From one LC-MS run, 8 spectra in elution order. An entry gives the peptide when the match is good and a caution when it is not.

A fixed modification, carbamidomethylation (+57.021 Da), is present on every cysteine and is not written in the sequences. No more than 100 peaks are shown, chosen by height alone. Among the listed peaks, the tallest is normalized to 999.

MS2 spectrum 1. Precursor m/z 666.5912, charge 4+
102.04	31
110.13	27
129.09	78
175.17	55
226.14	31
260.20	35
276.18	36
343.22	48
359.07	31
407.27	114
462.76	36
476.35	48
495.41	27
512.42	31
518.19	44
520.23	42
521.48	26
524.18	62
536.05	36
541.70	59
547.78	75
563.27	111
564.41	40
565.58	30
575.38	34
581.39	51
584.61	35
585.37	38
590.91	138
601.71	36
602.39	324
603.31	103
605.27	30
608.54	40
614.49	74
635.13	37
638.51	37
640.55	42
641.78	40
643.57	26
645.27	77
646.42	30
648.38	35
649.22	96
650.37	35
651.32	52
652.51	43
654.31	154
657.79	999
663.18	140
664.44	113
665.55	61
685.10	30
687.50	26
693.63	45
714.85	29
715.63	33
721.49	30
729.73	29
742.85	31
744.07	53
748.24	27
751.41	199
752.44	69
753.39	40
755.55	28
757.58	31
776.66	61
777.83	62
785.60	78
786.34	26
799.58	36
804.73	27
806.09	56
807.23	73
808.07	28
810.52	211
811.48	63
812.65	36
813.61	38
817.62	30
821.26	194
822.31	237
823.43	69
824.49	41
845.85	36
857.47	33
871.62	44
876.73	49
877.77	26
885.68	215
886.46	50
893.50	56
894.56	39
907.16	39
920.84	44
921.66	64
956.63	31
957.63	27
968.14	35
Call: KPSGGSSKGTSRPGTPSAEAASTSSTLR at M+1 [99%]
Peak assignments: 175.17 y1, 226.14 b2, 476.35 y4, 563.27 y5, 564.41 y5 isotope, 590.91 y12^2 or b19^3, 664.44 y6, 665.55 y6 isotope, 751.41 y7, 752.44 y7 isotope, 786.34 b9, 821.26 b18^2, 822.31 y8, 823.43 y8 isotope, 885.68 b19^2, 893.50 y9, 894.56 y9 isotope

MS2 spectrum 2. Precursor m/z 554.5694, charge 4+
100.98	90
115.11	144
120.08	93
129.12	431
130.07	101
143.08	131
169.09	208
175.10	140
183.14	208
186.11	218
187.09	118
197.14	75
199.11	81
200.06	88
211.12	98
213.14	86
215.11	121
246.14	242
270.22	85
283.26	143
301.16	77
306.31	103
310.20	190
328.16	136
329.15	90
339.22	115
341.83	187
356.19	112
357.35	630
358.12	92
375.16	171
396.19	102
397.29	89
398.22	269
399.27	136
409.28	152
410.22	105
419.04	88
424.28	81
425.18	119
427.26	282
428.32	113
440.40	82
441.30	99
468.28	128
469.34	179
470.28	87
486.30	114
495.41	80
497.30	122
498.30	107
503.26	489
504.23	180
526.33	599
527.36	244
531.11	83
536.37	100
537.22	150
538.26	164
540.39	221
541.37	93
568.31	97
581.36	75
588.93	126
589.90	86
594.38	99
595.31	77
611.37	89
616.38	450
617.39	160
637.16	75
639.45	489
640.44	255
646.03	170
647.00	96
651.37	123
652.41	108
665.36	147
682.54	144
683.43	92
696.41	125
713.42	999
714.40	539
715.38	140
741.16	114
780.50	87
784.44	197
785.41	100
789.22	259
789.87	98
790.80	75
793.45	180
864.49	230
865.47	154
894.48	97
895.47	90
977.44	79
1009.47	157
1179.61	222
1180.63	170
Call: AAGKVVLPN(+0.98)GKPVAQAPLQEAR [75%]
Peak assignments: 115.11 a2, 143.08 b2, 175.10 y1, 200.06 b3, 246.14 y2, 310.20 b4-H2O, 328.16 b4, 357.35 y6^2, 375.16 y3, 409.28 b5-H2O, 427.26 b5, 428.32 b5 isotope, 503.26 y4, 504.23 y4 isotope, 526.33 b6, 527.36 b6 isotope, 581.36 y11-H2O^2, 611.37 a7, 616.38 y5, 617.39 y5 isotope, 639.45 b7, 640.44 b7 isotope, 696.41 y6-NH3, 713.42 y6, 714.40 y6 isotope, 784.44 y7, 785.41 y7 isotope, 789.22 y15^2, 894.48 y8-H2O, 1179.61 y11, 1180.63 y11 isotope

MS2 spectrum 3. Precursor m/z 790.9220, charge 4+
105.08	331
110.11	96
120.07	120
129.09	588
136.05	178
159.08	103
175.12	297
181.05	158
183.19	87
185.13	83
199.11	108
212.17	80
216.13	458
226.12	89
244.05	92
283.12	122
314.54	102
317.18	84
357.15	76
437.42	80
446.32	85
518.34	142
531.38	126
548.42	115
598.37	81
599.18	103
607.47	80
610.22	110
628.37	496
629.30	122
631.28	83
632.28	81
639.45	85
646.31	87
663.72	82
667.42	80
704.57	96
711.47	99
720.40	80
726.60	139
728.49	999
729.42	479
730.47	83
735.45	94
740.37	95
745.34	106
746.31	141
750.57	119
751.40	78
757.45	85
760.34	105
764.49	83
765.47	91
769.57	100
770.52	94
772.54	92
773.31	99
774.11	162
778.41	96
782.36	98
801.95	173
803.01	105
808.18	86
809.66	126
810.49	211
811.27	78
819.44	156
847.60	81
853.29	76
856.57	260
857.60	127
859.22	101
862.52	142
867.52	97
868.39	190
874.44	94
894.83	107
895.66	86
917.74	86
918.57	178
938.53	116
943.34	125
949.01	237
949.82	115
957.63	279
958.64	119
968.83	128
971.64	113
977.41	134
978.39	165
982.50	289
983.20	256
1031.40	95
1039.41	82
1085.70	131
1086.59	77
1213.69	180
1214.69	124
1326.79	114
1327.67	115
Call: SQTGWPR(+14.02)GVNQFGNKYIQQTKPLTLER [80%]
Peak assignments: 120.07 immonium F, 136.05 immonium Y, 159.08 immonium W, 175.12 y1, 199.11 b2-NH3, 216.13 b2, 317.18 b3, 357.15 b4-NH3, 518.34 y4, 631.28 y5, 711.47 y6-NH3, 728.49 y6, 729.42 y6 isotope, 772.54 b14^2, 809.66 y13^2, 856.57 y7, 857.60 y7 isotope, 957.63 y8, 958.64 y8 isotope, 968.83 y16^2, 1085.70 y9, 1086.59 y9 isotope, 1213.69 y10, 1214.69 y10 isotope, 1326.79 y11, 1327.67 y11 isotope

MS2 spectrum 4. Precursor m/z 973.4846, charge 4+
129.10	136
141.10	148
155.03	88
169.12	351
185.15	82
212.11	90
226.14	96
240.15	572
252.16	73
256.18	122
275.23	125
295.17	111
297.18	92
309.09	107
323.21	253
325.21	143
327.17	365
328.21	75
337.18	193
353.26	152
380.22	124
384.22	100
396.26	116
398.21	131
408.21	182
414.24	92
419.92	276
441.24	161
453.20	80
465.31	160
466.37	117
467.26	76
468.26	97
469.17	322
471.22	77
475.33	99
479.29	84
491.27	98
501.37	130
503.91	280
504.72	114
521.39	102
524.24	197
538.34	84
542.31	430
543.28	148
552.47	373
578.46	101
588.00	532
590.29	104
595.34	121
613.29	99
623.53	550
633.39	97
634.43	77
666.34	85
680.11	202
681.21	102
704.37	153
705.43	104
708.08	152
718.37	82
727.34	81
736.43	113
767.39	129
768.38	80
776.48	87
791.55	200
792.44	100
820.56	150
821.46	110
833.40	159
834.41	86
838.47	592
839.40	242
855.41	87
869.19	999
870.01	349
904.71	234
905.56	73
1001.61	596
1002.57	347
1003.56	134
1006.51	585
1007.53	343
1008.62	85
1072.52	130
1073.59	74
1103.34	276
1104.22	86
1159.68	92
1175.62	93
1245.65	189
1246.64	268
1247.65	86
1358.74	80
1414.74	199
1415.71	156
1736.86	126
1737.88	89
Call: SPAASGAPQAPAPAALLAGSPGGDAAPGPAPASSAPAGGEDAEKK [90%]
Peak assignments: 185.15 b2, 256.18 b3, 275.23 y2, 327.17 b4, 396.26 b5-H2O, 414.24 b5, 471.22 b6, 475.33 y4, 501.37 y10^2, 524.24 b7-H2O, 542.31 b7, 543.28 b7 isotope, 552.47 b13^2, 588.00 b14^2, 590.29 y5, 623.53 b15^2, 708.08 y15^2, 767.39 b9, 768.38 b9 isotope, 776.48 y7, 833.40 y8, 834.41 y8 isotope, 838.47 b10, 839.40 b10 isotope, 869.19 y19^2, 1001.61 y10, 1002.57 y10 isotope, 1006.51 b12, 1007.53 b12 isotope, 1072.52 y11, 1073.59 y11 isotope, 1103.34 y25^2, 1159.68 y12, 1245.65 b15, 1246.64 y13, 1247.65 y13 isotope, 1358.74 b16, 1414.74 y15, 1415.71 y15 isotope, 1736.86 y19, 1737.88 y19 isotope

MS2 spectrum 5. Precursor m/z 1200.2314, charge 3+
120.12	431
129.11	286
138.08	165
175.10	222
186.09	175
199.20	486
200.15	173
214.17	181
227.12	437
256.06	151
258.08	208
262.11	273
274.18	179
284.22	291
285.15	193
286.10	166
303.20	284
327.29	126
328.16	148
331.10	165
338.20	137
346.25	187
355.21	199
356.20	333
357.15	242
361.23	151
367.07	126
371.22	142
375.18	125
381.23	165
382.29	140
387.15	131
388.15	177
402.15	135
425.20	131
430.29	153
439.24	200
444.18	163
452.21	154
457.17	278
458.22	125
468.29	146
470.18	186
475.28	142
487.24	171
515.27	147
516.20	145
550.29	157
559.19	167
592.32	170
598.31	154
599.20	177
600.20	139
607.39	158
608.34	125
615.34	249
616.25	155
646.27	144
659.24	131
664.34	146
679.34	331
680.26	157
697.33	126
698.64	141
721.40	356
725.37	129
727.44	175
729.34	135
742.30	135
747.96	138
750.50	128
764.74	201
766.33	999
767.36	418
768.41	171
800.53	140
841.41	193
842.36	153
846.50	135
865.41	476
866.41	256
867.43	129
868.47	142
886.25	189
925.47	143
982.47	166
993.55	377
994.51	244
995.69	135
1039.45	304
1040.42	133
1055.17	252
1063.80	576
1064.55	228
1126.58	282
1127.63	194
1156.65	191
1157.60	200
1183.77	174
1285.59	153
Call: LLGADSANVFNIQEPEETAANQEYKVSSCEQR at M+1 [95%]
Peak assignments: 120.12 immonium F, 175.10 y1, 199.20 a2, 227.12 b2, 284.22 b3, 303.20 y2, 327.29 a4, 355.21 b4, 592.32 y4, 679.34 y5, 680.26 y5 isotope, 725.37 b8-NH3, 742.30 b8, 766.33 y6, 767.36 y6 isotope, 865.41 y7, 866.41 y7 isotope, 993.55 y8, 994.51 y8 isotope, 1063.80 y18^2, 1156.65 y9, 1285.59 y10

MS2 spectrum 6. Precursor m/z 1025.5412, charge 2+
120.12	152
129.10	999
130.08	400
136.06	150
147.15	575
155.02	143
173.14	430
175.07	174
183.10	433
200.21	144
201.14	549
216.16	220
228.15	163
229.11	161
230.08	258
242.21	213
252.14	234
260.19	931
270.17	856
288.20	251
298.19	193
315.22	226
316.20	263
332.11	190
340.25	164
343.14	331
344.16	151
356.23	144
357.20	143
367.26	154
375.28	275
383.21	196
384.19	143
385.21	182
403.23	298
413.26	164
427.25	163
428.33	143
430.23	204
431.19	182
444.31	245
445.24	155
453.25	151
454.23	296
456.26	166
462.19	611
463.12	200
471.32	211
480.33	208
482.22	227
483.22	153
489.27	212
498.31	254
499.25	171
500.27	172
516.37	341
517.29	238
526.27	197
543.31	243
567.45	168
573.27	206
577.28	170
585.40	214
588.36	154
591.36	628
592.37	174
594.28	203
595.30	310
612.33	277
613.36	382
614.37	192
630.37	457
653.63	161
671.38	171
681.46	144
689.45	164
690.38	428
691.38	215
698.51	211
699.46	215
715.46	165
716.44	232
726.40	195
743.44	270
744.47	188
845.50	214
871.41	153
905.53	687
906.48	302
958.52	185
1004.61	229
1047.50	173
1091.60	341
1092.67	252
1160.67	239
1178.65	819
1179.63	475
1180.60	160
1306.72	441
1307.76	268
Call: LSSLDNLKSSVSQVESDLK at M+1 [99%]
Peak assignments: 129.10 y1-H2O, 147.15 y1, 173.14 a2, 183.10 b2-H2O, 201.14 b2, 242.21 y2-H2O, 260.19 y2 or a3, 270.17 b3-H2O, 288.20 b3, 375.28 y3, 383.21 b4-H2O, 444.31 y4-H2O, 462.19 y4, 463.12 y4 isotope, 498.31 b5-H2O, 516.37 b5, 591.36 y5, 592.37 y5 isotope, 612.33 b6-H2O, 613.36 b6-NH3, 614.37 b6-NH3 isotope, 630.37 b6, 690.38 y6, 691.38 y6 isotope, 715.46 a7, 726.40 b7-NH3, 743.44 b7, 871.41 b8, 905.53 y8, 906.48 y8 isotope, 958.52 b9, 1004.61 y9, 1091.60 y10, 1092.67 y10 isotope, 1178.65 y11, 1179.63 y11 isotope, 1306.72 y12, 1307.76 y12 isotope

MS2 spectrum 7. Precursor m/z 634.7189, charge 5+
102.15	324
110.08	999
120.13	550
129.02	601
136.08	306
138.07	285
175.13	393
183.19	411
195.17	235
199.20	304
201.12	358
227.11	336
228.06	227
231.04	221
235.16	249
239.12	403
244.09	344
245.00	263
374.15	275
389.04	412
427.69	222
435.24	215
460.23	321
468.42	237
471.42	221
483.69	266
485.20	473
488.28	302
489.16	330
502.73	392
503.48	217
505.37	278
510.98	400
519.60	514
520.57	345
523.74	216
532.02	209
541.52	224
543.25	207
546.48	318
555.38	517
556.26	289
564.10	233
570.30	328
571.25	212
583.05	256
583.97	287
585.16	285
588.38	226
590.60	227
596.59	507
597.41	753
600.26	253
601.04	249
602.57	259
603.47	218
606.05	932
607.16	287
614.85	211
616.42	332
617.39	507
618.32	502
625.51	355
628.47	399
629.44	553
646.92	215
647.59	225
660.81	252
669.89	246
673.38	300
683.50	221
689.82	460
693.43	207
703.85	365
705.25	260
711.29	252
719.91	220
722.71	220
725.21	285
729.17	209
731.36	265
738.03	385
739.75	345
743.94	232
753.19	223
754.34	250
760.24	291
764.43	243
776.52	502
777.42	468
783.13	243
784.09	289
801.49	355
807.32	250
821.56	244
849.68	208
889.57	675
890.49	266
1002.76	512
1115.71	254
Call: HTMDGPRQDATLDEEEDIIIIYNRVPK at M+1 [99%]
Peak assignments: 110.08 immonium H, 120.13 b2^2, 136.08 immonium Y, 239.12 b2, 244.09 y2, 485.20 b4, 555.38 b10^2, 606.05 b11^2, 719.91 b13^2, 776.52 y6, 801.49 y13^2, 889.57 y7, 890.49 y7 isotope, 1002.76 y8, 1115.71 y9

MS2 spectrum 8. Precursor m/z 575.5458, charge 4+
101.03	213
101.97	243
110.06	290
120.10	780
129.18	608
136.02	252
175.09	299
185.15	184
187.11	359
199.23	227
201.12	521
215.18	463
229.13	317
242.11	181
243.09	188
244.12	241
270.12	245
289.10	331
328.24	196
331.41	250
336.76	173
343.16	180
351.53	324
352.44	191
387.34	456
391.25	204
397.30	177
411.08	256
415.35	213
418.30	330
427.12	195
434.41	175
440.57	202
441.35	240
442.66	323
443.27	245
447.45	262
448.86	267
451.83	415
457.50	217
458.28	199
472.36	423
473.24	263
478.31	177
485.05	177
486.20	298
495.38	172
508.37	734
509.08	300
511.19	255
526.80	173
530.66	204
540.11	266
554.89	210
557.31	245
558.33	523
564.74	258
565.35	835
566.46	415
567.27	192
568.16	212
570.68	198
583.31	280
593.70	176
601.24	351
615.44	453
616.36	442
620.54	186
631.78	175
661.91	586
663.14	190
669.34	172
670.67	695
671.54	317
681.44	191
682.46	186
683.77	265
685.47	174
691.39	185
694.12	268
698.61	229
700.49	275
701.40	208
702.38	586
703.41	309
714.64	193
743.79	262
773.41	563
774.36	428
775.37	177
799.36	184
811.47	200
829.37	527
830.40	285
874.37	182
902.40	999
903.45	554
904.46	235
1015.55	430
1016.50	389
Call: VEKDLN(+0.98)ELQTLIEAHFENR [95%]
Peak assignments: 110.06 immonium H, 120.10 immonium F, 175.09 y1, 201.12 a2, 229.13 b2, 289.10 y2, 387.34 y6^2, 415.35 b7^2, 418.30 y3, 451.83 y7^2, 472.36 b4, 508.37 y8^2, 564.74 y9^2, 565.35 y4, 566.46 y4 isotope, 615.44 y10^2, 700.49 b6, 702.38 y5, 703.41 y5 isotope, 773.41 y6, 811.47 b7-H2O, 829.37 b7, 830.40 b7 isotope, 902.40 y7, 903.45 y7 isotope, 1015.55 y8

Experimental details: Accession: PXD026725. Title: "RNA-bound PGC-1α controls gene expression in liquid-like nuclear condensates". Source organism: Mus musculus. The study asks how the C-terminal domain of the transcriptional coactivator PGC-1α binds RNA and assembles protein complexes in muscle cells. Recombinant His-tagged PGC-1α CTD was used to pull down interacting proteins from C2C12 myotube nuclear extracts, with or without RNase treatment, against no-bait controls; TMT proteomics was also performed. Digestion: trypsin. Fragment m/z values are accurate only to about 0.5.